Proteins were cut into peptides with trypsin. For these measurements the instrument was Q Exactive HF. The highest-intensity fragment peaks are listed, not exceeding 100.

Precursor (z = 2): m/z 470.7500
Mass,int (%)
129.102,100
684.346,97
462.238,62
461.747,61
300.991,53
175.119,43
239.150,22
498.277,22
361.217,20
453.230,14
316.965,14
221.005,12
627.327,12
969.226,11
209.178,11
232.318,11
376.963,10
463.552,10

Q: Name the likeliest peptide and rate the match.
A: QKGEHSVR [almost certain, 99%]

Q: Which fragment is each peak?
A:
175.12	y(1)+
239.15	b(2)-H2O+
361.22	y(3)+
461.75	parent-H2O++
462.24	parent-NH3++
498.28	y(4)+
627.33	y(5)+
684.35	y(6)+

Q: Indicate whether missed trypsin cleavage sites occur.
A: The sequence shows 1: after K2.

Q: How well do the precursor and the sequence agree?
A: By calculation the m/z is 470.7516, which means an error of -3.4 ppm.